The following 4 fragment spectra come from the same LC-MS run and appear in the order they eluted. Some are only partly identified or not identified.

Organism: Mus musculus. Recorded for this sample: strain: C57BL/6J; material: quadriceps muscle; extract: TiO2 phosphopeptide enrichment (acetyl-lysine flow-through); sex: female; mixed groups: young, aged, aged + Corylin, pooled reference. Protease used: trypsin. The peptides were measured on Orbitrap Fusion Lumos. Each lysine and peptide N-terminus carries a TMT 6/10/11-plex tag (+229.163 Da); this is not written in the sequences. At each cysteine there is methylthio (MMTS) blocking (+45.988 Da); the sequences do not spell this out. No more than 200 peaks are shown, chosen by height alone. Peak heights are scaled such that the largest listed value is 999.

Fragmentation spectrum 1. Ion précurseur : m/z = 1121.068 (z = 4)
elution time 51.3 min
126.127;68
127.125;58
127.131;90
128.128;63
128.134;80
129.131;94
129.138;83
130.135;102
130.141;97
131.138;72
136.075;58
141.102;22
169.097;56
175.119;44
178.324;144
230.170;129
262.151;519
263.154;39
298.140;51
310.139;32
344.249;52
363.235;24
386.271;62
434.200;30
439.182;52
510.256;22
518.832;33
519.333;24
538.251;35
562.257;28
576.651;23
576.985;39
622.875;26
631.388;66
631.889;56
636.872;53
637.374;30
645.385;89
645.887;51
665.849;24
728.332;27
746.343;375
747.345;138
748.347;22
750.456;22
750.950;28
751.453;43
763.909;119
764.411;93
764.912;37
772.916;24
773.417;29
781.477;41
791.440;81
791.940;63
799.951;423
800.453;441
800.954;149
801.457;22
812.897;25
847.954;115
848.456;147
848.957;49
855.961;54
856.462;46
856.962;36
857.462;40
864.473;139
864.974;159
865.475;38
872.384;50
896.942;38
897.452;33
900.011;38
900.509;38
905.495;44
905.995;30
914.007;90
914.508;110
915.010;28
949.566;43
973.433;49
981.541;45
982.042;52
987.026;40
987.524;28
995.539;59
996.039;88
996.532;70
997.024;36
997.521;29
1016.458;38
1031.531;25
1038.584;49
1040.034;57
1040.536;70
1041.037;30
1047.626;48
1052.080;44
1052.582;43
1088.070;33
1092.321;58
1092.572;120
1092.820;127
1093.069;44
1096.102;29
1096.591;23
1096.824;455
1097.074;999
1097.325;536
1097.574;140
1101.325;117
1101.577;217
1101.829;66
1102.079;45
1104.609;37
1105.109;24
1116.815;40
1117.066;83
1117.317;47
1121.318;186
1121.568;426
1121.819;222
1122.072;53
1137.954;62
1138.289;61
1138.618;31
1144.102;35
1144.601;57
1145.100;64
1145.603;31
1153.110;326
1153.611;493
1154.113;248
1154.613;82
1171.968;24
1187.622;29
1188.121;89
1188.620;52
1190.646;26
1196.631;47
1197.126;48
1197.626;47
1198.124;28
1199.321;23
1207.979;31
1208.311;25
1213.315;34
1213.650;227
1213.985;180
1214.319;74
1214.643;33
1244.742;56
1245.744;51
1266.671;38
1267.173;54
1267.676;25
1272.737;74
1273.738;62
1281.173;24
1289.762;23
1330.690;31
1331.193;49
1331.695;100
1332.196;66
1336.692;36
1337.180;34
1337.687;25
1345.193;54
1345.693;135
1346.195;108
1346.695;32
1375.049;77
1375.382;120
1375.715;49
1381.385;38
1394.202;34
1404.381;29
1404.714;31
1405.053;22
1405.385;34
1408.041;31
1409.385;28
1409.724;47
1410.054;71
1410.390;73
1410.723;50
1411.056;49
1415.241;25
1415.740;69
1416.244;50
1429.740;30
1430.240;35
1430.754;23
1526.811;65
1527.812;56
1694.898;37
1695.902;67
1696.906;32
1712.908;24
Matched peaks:
175.119  y1+ +R
262.151  y2+ +S
434.200  y4+ +GD
562.257  y5+ +Q
746.343  y7+ +PS
812.897  y13++
896.942  y15++ +PA
386.271  b1+ +R
1289.762  b11+
645.385  b11++
799.951  b14++ +PPD
864.473  b15++ +E
576.651  b15+++
914.007  b16++ +V
995.539  b17++ +Y
1052.080  b18++ +L
1153.110  b20++ +SD
1196.631  b21++ +S
1345.193  b24++ +PAE
728.332  y7-H2O+
872.384  y9-H3PO4+
973.433  y10-H3PO4+
1330.690  y11-H3PO4+
665.849  y11-H3PO4++
1526.811  y13-H3PO4+
763.909  y13-H3PO4++
1694.898  y15-H3PO4+
847.954  y15-H3PO4++
1040.034  y19-H3PO4++
750.456  b5-NH3+
1047.626  b8-NH3+
1272.737  b11-NH3+
636.872  b11-NH3++
791.440  b14-NH3++
855.961  b15-NH3++
905.495  b16-NH3++
987.026  b17-NH3++
1144.102  b20-H2O++
1144.601  b20-NH3++
1187.622  b21-H2O++
1188.121  b21-NH3++
1116.815  precursor-NH3++++
141.102  internal-PA-CO
169.097  internal-PA
298.140  internal-PAE
310.139  internal-PPD
439.182  internal-PPDE
538.251  internal-PPDEV
136.075  immonium Y
230.170  tag ion
126.127  reporter
127.125  reporter
127.131  reporter
128.128  reporter
128.134  reporter
129.131  reporter
129.138  reporter
130.135  reporter
130.141  reporter
131.138  reporter
263.154  y2+ M+1
576.985  b15+++ M+1
637.374  b11-NH3++ M+1
645.887  b11++ M+1
747.345  y7+ M+1
748.347  y7+ M+2
764.411  y13-H3PO4++ M+1
764.912  y13-H3PO4++ M+2
791.940  b14-NH3++ M+1
800.453  b14++ M+1
800.954  b14++ M+2
801.457  b14++ M+3
848.456  y15-H3PO4++ M+1
848.957  y15-H3PO4++ M+2
856.462  b15-NH3++ M+1
856.962  b15-NH3++ M+2
857.462  b15-NH3++ M+3
864.974  b15++ M+1
865.475  b15++ M+2
905.995  b16-NH3++ M+1
914.508  b16++ M+1
915.010  b16++ M+2
987.524  b17-NH3++ M+1
996.039  b17++ M+1
996.532  b17++ M+2
1040.536  y19-H3PO4++ M+1
1041.037  y19-H3PO4++ M+2
1052.582  b18++ M+1
1117.066  precursor-NH3++++ M+1
1117.317  precursor-NH3++++ M+2
1145.100  b20-NH3++ M+1
1145.603  b20-NH3++ M+2
1153.611  b20++ M+1
1154.113  b20++ M+2
1154.613  b20++ M+3
1188.620  b21-NH3++ M+1
1197.126  b21++ M+1
1197.626  b21++ M+2
1198.124  b21++ M+3
1273.738  b11-NH3+ M+1
1345.693  b24++ M+1
1346.195  b24++ M+2
1346.695  b24++ M+3
1527.812  y13-H3PO4+ M+1
1695.902  y15-H3PO4+ M+1
1696.906  y15-H3PO4+ M+2
Peptide call: RGPARPSLPGAPPDEVYLSDSPAEPAPVKTGS(ph)PSQGDSR [0.98]
Modified residues: phosphorylation on S32
Calculated mass: 4480.2430 Da
Cleavages seen: 16 of 38
Species: Mus musculus
Stretches of unproven order: G2-A11, P12-D14, S19-D20, P22-E24, P25-A26, P27-S32, P33-S34, G36-D37

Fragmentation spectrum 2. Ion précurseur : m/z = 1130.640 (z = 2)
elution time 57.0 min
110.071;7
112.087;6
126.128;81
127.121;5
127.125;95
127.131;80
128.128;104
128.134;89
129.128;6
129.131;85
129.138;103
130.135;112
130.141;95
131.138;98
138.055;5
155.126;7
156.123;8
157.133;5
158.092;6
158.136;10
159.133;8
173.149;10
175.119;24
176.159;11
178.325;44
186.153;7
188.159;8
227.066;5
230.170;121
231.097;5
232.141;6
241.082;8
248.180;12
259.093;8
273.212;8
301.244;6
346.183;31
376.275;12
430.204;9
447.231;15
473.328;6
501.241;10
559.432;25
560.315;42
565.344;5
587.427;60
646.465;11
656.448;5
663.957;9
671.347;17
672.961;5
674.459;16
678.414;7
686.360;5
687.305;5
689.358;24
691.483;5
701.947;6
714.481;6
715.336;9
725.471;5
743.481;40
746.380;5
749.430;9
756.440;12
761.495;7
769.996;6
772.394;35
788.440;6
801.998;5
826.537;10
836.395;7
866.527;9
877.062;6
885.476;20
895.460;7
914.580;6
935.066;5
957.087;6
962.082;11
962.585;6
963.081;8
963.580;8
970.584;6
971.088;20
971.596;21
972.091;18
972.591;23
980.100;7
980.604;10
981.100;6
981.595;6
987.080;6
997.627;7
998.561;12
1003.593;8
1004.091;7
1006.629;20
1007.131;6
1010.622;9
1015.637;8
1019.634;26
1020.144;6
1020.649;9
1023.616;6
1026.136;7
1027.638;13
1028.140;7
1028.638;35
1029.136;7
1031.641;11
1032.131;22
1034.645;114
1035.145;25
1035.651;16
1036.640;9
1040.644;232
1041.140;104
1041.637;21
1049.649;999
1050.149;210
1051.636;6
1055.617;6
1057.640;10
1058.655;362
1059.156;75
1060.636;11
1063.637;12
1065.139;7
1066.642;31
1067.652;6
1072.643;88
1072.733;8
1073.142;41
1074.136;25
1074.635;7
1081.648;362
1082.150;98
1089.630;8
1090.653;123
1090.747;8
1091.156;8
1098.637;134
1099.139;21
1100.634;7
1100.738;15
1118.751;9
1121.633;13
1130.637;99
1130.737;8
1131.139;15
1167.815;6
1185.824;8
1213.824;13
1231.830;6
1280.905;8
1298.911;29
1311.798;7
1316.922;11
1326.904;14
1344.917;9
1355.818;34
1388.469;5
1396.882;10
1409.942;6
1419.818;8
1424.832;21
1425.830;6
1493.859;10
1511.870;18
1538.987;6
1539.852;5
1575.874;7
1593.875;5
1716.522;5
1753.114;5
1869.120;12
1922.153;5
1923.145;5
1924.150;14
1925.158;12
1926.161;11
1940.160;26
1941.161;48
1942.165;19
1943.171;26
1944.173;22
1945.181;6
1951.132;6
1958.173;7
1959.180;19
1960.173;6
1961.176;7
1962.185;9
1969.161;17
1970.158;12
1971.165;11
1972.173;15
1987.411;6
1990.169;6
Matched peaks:
175.119  y1+ +R
232.141  y2+ +G
346.183  y4+ +GG
447.231  y5+ +T
560.315  y6+ +L
689.358  y7+ +E
836.395  y8+ +M(ox)
1419.818  y11+ +KLI
587.427  b1+ +K
674.459  b2+ +S
1311.798  b5+ +S(ph)KL
158.092  y1-NH3+
430.204  y5-NH3+
671.347  y7-H2O+
772.394  y8-CH4SO+
885.476  y9-CH4SO+
998.561  y10-CH4SO+
1355.818  y11-CH4SO+
1575.874  y13-H3PO4+
788.440  y13-H3PO4++
656.448  b2-H2O+
743.481  b3-H3PO4+
1100.738  b4-H3PO4+
1213.824  b5-H3PO4+
1326.904  b6-H3PO4+
801.998  b8-H3PO4++
559.432  a1+
646.465  a2+
1081.648  precursor-H3PO4++
1098.637  precursor-CH4SO++
1121.633  precursor-H2O++
1130.637  precursor++
112.087  immonium R-NH3
230.170  tag ion
126.128  reporter
127.121  reporter
127.125  reporter
127.131  reporter
128.128  reporter
128.134  reporter
129.128  reporter
129.131  reporter
129.138  reporter
130.135  reporter
130.141  reporter
131.138  reporter
1082.150  precursor-H3PO4++ M+1
1099.139  precursor-CH4SO++ M+1
1131.139  precursor++ M+1
Peptide call: KSS(ph)KLIM(ox)ELTGGGR [0.98]
Modified residues: phosphorylation on S3 and oxidation on M7
Calculated mass: 2259.2630 Da
Cleavages seen: 11 of 13
Species: Mus musculus
Stretches of unproven order: K4-L5

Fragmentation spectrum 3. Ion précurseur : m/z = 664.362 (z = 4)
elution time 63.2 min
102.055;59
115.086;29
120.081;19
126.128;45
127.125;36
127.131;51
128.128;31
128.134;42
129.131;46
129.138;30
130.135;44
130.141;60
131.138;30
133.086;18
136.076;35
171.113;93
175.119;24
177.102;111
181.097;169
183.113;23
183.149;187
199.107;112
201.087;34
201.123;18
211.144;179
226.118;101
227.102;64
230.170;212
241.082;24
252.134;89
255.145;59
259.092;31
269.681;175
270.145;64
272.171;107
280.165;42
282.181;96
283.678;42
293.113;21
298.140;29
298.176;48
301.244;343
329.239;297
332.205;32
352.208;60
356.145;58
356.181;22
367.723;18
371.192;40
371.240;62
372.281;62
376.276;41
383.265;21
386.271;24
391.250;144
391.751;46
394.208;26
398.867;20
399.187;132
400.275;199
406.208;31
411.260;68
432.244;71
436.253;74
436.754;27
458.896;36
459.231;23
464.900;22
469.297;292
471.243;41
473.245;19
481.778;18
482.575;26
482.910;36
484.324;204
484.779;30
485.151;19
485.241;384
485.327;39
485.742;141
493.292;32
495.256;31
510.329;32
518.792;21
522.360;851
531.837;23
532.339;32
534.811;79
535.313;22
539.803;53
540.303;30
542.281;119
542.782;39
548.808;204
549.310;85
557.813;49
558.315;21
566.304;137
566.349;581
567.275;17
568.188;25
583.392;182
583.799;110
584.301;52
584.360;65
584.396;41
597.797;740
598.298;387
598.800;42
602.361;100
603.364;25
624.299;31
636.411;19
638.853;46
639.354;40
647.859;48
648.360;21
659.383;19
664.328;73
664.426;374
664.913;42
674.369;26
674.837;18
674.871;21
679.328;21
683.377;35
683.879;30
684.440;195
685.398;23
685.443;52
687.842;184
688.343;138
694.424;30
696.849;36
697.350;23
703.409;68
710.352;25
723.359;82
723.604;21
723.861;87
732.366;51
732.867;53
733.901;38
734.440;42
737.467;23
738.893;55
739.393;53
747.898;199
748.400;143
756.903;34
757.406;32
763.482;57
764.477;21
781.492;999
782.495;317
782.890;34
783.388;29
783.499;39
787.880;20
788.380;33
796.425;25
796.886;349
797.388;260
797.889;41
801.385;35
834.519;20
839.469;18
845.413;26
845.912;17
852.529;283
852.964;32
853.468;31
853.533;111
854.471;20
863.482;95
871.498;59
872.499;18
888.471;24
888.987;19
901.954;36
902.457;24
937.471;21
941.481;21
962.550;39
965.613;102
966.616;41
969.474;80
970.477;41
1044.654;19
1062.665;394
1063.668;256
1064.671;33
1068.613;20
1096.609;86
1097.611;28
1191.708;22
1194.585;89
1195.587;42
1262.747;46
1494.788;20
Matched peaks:
175.119  y1+ +R
272.171  y2+ +P
371.240  y3+ +V
484.324  y4+ +L
583.392  y5+ +V
684.440  y6+ +T
781.492  y7+ +P
391.250  y7++
852.529  y8+ +A
965.613  y9+ +L
1062.665  y10+ +P
531.837  y10++
1191.708  y11+ +E
1262.747  y12+ +A
386.271  b1+ +R
801.385  b4+ +FST(ph)
969.474  b6+ +PA
485.241  b6++
1194.585  b8+ +PQ
597.797  b8++
696.849  b10++ +PT
732.366  b11++ +A
796.886  b12++ +E
845.413  b13++ +P
901.954  b14++ +L
937.471  b15++ +A
255.145  y2-NH3+
763.482  y7-H2O+
834.519  y8-H2O+
1044.654  y10-H2O+
602.361  b3-H2O+
703.409  b4-H3PO4+
352.208  b4-H3PO4++
871.498  b6-H3PO4+
436.253  b6-H3PO4++
484.779  b7-H3PO4++
1096.609  b8-H3PO4+
548.808  b8-H3PO4++
647.859  b10-H3PO4++
687.842  b10-H2O++
683.377  b11-H3PO4++
723.359  b11-H2O++
1494.788  b12-H3PO4+
747.898  b12-H3PO4++
787.880  b12-H2O++
788.380  b12-NH3++
796.425  b13-H3PO4++
852.964  b14-H3PO4++
941.481  a6+
171.113  internal-PT-CO
181.097  internal-PT-H2O
183.113  internal-TV-H2O
183.149  internal-PL-CO
199.107  internal-PT
201.087  internal-AE
201.123  internal-TV
211.144  internal-PL
226.118  internal-PQ
227.102  internal-EP
252.134  internal-PTA-H2O
270.145  internal-PTA
280.165  internal-PTV-H2O
282.181  internal-PLA
298.140  internal-AEP
298.176  internal-PTV
394.208  internal-PAPQ
399.187  internal-PTAE
411.260  internal-PTVL
495.256  internal-PQPTA
510.329  internal-PTVLV
624.299  internal-PQPTAE
102.055  immonium E
120.081  immonium F
230.170  tag ion
126.128  reporter
127.125  reporter
127.131  reporter
128.128  reporter
128.134  reporter
129.131  reporter
129.138  reporter
130.135  reporter
130.141  reporter
131.138  reporter
391.751  y7++ M+1
436.754  b6-H3PO4++ M+1
485.742  b6++ M+1
549.310  b8-H3PO4++ M+1
598.298  b8++ M+1
598.800  b8++ M+2
603.364  b3-H2O+ M+1
648.360  b10-H3PO4++ M+1
683.879  b11-H3PO4++ M+1
685.443  y6+ M+1
688.343  b10-H2O++ M+1
697.350  b10++ M+1
723.861  b11-H2O++ M+1
732.867  b11++ M+1
748.400  b12-H3PO4++ M+1
782.495  y7+ M+1
783.499  y7+ M+2
797.388  b12++ M+1
797.889  b12++ M+2
845.912  b13++ M+1
853.468  b14-H3PO4++ M+1
853.533  y8+ M+1
872.499  b6-H3PO4+ M+1
902.457  b14++ M+1
966.616  y9+ M+1
970.477  b6+ M+1
1063.668  y10+ M+1
1064.671  y10+ M+2
1097.611  b8-H3PO4+ M+1
1195.587  b8+ M+1
Peptide call: RFST(ph)PAPQPTAEPLAPTVLVPR [0.60]; alternatively RFS(ph)TPAPQPTAEPLAPTVLVPR [0.35]
Species: Mus musculus

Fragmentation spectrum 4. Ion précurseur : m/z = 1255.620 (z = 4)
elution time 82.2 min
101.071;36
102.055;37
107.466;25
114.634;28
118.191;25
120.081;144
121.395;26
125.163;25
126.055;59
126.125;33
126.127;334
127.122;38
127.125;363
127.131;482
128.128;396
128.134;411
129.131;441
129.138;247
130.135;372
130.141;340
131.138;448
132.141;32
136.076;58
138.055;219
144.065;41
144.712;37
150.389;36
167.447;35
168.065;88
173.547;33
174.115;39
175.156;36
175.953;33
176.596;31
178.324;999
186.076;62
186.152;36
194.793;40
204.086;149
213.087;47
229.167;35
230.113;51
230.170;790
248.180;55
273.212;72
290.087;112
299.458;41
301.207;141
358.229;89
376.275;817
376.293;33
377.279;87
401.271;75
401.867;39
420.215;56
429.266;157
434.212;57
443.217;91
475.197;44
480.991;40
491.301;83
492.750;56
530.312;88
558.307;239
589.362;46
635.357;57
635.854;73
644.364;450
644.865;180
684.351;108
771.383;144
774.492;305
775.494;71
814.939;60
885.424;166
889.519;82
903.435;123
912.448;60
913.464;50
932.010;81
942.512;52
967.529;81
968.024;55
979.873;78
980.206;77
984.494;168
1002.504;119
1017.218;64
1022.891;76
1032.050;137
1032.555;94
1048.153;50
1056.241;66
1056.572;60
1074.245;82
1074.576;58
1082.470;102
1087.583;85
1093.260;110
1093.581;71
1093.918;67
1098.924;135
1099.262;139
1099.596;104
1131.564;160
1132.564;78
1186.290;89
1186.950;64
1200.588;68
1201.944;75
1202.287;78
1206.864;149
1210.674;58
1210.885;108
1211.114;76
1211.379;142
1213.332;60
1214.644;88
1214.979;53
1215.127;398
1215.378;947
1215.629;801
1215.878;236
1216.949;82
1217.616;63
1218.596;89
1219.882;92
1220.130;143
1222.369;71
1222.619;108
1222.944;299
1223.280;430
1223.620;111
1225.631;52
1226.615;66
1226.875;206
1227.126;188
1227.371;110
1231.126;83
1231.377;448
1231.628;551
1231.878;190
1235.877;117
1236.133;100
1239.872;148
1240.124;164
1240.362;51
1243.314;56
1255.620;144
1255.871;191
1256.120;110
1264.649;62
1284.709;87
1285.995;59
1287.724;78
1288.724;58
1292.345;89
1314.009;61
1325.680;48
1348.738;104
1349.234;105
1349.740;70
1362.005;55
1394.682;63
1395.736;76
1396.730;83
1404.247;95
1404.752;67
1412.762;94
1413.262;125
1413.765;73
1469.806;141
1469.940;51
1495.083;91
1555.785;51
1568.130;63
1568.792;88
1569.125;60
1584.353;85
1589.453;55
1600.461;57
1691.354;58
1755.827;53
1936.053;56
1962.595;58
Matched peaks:
376.275  y1+ +K
491.301  y2+ +D
774.492  y5+ +GII
889.519  y6+ +D
1287.724  y9+ +QNR
644.364  y9++
932.010  y14++
967.529  y15++ +A
1032.050  y16++ +E
1210.674  y17++ +K
1348.738  y19++ +EF
1412.762  y20++ +Q
979.873  y21+++ +I
1056.241  y23+++ +TQ
1098.924  y24+++ +Q
1186.290  y26+++ +FD
301.207  b1+ +A
358.229  b2+ +G
429.266  b3+ +A
558.307  b4+ +E
1082.470  b9+
635.357  y9-H2O++
635.854  y9-NH3++
1404.247  y20-NH3++
684.351  b6-H3PO4+
771.383  b7-H3PO4+
885.424  b8-H3PO4+
984.494  b9-H3PO4+
1131.564  b10-H3PO4+
1218.596  b11-H3PO4+
273.212  a1+
401.271  a3+
530.312  a4+
1231.126  precursor-H3PO4++++
1255.620  precursor++++
101.071  immonium Q
102.055  immonium E
120.081  immonium F
230.170  tag ion
126.125  reporter
126.127  reporter
127.122  reporter
127.125  reporter
127.131  reporter
128.128  reporter
128.134  reporter
129.131  reporter
129.138  reporter
130.135  reporter
130.141  reporter
131.138  reporter
132.141  reporter M+1
377.279  y1+ M+1
644.865  y9++ M+1
775.494  y5+ M+1
968.024  y15++ M+1
980.206  y21+++ M+1
1032.555  y16++ M+1
1056.572  y23+++ M+1
1099.262  y24+++ M+1
1099.596  y24+++ M+2
1132.564  b10-H3PO4+ M+1
1231.377  precursor-H3PO4++++ M+1
1231.628  precursor-H3PO4++++ M+2
1231.878  precursor-H3PO4++++ M+3
1255.871  precursor++++ M+1
1256.120  precursor++++ M+2
1288.724  y9+ M+1
1349.234  y19++ M+1
1349.740  y19++ M+2
1404.752  y20-NH3++ M+1
1413.262  y20++ M+1
1413.765  y20++ M+2
Peptide call: AGAEGS(ph)SNVFSM(ox)FDQTQIQEFKEAFTVIDQNRDGIIDK [0.70]; alternatively AGAEGSS(ph)NVFSM(ox)FDQTQIQEFKEAFTVIDQNRDGIIDK [0.25]
Species: Mus musculus